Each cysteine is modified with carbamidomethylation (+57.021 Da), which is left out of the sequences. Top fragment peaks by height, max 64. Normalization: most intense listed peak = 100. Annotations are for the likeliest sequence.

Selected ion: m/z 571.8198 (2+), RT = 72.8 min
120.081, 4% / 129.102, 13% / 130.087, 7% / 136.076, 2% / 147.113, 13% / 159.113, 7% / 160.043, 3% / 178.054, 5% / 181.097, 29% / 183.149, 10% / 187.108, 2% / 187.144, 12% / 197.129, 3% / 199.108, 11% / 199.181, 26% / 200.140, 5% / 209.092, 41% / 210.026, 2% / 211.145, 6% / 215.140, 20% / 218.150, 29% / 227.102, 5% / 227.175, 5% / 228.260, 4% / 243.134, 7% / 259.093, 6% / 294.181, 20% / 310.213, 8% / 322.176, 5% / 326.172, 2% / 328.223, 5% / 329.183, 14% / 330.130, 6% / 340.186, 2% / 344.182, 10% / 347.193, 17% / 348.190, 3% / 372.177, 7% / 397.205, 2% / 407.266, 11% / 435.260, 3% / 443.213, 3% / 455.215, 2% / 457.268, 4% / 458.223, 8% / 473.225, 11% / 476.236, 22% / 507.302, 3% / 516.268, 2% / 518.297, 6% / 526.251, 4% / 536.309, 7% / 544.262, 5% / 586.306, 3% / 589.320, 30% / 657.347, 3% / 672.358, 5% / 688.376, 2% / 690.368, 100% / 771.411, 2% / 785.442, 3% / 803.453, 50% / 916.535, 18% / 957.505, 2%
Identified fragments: 690.368 [y6] | 803.453 [y7] | 209.092 [b2-H2O] | 589.320 [y5] | 218.150 [y2] | 199.181 [II-CO internal] | 476.236 [y4] | 215.140 [IT internal] | 916.535 [y8] | 347.193 [y3] | 329.183 [y3-H2O] | 129.102 [y1-H2O] | 147.113 [y1] | 187.144 [IT-CO internal] | 199.108 [a2] | 473.225 [TLEE internal] | 183.149 [PI-CO internal] | 344.182 [TLE internal] | 310.213 [IIT-H2O internal] | 458.223 [y4-H2O] | 372.177 [LEE internal] | 130.087 [y1-NH3] | 243.134 [LE internal] | 536.309 [b5-H2O] | 259.093 [EE internal] | 211.145 [PI internal] | 330.130 [EEA internal] | 672.358 [y6-H2O] | 328.223 [IIT internal] | 227.102 [b2] | 322.176 [b3-H2O] | 227.175 [II internal] | 200.140 [y2-H2O] | 457.268 [ITLE internal] | 785.442 [y7-H2O] | 507.302 [y9++] | 435.260 [b4-H2O] | 197.129 [IT-H2O internal] | 443.213 [LEEA internal] | 326.172 [TLE-H2O internal] | 340.186 [b3]
Rank 1: EPIITLEEAK
Confidence in the match: confident, 99%
Alternative assignments: none
Bond coverage: 9 of 9
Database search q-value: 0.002

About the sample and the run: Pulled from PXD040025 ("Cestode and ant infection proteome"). This one is from Temnothorax nylanderi. Enzyme used for proteolysis: trypsin. Recorded with HCD fragmentation (instrument: Q Exactive HF).